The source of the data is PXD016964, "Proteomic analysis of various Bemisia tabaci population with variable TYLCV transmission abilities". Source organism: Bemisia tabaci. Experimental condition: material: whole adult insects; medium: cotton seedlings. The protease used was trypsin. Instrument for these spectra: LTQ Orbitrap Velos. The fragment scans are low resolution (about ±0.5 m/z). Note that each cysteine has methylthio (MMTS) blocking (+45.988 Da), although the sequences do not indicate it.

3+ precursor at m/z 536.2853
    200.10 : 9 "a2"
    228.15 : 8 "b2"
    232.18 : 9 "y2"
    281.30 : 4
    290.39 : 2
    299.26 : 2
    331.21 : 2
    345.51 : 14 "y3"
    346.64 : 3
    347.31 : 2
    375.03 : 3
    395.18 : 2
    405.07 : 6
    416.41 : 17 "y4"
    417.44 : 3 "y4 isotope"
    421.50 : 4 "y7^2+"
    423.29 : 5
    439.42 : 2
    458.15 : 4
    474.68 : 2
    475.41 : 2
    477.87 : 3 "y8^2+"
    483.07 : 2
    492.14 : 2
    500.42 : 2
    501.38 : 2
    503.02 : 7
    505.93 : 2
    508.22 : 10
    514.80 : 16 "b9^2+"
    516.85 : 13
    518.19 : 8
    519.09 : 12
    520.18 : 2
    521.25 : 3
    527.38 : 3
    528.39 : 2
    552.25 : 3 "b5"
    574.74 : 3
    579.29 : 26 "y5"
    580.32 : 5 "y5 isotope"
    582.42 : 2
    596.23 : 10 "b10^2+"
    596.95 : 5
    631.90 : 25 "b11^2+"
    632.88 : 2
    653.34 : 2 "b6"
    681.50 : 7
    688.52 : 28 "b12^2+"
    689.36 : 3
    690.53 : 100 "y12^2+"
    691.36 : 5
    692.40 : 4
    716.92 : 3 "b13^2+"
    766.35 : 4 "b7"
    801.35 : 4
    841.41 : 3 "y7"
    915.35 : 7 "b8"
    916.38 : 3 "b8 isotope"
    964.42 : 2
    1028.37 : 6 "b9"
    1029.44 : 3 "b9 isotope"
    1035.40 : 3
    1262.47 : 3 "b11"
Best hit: NIPQVTLCLYALGR
Assignment confidence: 99%
PTMs: only the fixed ones; Precursor error: -1.9 ppm; Explained intensity: 68%; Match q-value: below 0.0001; Protein match: Calponin-homology (CH) domain-containing protein (BEMITA_LOCUS2284, A0A9P0A3S2); Neutral mass: 1605.834 Da; Residues whose order the peaks leave open: N1-I2, P3-V5